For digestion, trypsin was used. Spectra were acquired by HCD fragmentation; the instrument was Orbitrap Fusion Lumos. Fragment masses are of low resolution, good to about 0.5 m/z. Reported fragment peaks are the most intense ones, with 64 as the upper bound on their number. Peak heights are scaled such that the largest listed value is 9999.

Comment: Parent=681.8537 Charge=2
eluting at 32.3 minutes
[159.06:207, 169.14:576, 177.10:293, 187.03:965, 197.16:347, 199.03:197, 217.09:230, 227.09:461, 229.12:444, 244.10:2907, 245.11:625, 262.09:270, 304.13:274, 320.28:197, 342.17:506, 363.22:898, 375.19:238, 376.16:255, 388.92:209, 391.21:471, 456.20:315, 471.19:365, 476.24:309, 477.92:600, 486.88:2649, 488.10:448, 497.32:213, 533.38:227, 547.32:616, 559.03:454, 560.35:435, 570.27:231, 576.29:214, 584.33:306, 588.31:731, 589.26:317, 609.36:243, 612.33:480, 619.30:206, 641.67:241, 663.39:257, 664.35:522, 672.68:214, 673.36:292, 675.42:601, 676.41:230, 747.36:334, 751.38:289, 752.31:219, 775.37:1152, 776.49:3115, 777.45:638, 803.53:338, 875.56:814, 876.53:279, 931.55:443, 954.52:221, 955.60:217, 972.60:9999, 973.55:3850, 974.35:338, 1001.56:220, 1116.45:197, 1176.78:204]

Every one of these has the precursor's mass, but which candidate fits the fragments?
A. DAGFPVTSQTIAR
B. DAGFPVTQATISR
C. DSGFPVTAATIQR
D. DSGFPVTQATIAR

It is B, DAGFPVTQATISR.

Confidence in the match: 0.99
Annotation: 159.06 a2 | 169.14 b2-H2O | 187.03 b2 | 244.10 b3 | 262.09 y2 | 363.22 a4 | 375.19 y3 | 391.21 b4 | 476.24 y4 | 486.88 y9++ | 547.32 y5 | 560.35 y10++ | 675.42 y6 | 676.41 y6 isotope | 776.49 y7 | 777.45 y7 isotope | 875.56 y8 | 876.53 y8 isotope | 954.52 y9-H2O | 972.60 y9 | 973.55 y9 isotope | 1176.78 y11